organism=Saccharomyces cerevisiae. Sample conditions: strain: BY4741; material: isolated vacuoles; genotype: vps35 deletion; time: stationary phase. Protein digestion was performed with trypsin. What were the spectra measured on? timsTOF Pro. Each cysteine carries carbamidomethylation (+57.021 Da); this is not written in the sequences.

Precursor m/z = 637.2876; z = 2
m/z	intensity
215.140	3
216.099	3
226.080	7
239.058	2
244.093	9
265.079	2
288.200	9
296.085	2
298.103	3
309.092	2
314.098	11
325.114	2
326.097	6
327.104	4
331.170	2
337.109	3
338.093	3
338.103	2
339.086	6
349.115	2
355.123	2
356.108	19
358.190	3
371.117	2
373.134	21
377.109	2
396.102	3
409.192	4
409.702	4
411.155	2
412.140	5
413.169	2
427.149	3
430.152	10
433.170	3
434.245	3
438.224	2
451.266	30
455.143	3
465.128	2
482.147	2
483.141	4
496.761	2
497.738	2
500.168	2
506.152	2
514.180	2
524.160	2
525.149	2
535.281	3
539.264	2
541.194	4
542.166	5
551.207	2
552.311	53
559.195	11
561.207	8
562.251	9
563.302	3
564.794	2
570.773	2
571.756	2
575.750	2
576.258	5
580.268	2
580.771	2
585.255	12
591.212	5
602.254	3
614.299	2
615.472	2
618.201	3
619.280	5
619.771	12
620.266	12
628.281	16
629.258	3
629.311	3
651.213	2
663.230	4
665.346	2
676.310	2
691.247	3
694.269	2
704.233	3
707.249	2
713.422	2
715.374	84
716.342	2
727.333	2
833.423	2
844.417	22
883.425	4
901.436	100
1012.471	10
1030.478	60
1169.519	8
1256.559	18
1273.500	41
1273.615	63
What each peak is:
* 216.099 = a_2
* 226.080 = b_2-H2O
* 244.093 = b_2
* 288.200 = y_2
* 355.123 = b_3-H2O
* 356.108 = b_3-NH3
* 358.190 = y_5²⁺
* 373.134 = b_3
* 412.140 = b_4-H2O
* 430.152 = b_4
* 451.266 = y_3
* 535.281 = y_4-NH3
* 542.166 = b_5-NH3
* 552.311 = y_4
* 559.195 = b_5
* 571.756 = y_9-NH3²⁺
* 580.268 = y_9²⁺
* 580.771 = y_9²⁺ iso1
* 628.281 = p-H2O²⁺
* 715.374 = y_5
* 844.417 = y_6
* 883.425 = y_7-H2O
* 901.436 = y_7
* 1012.471 = y_8-H2O
* 1030.478 = y_8
Top hit: NEEGEYTYLR - 0.99
Chemical formula: C55H80N14O21
Calculated monoisotopic mass: 1272.5622 Da
Precursor error: -1.3 ppm
Share of listed intensity explained: 57%
Cleavages seen: 8 of 9
Protein: FACT complex subunit SPT16 (SPT16, P32558)
Species: Saccharomyces cerevisiae
Residues whose order the peaks leave open: L9-R10